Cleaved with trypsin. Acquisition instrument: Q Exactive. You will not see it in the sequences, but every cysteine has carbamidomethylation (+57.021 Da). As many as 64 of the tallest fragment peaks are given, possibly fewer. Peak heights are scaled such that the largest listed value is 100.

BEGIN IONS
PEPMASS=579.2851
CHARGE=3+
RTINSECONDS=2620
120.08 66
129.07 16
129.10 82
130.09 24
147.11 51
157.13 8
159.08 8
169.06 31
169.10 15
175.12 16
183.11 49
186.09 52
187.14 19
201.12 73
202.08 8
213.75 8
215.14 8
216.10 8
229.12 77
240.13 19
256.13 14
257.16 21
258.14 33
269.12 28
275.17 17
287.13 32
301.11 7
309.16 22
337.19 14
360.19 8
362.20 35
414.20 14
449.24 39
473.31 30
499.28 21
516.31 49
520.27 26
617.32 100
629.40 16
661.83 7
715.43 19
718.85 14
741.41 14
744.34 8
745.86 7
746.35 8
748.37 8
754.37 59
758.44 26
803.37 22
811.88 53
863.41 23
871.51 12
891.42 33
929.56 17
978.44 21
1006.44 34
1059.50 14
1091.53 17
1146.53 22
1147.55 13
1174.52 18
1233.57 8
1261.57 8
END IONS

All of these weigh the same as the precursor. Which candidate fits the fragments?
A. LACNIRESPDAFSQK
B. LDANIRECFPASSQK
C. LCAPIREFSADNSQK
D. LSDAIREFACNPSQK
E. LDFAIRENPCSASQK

The answer is LDANIRECFPASSQK, option B. How many b and y ions match? 4 for A, 13 for B, 4 for C, 5 for D and 8 for E.

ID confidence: confident, 99%
Fragment matches: 617.32 y6, 129.10 y1-H2O, 229.12 b2, 201.12 a2, 120.08 imm(F), 754.37 y13 2+, 811.88 y14 2+, 186.09 int(AN), 147.11 y1, 449.24 y4, 362.20 y3, 258.14 y2-NH3, 520.27 y5, 130.09 y1-NH3, 803.37 y14-NH3 2+, 309.16 y6 2+, 257.16 y2-H2O, 275.17 y2, 169.10 int(PA), 718.85 y12 2+, 414.20 b4, 256.13 int(PAS), 746.35 y13-NH3 2+ isotope, 159.08 int(AS), 216.10 int(SQ), 745.86 y13-NH3 2+, 301.11 int(DAN), 661.83 y11 2+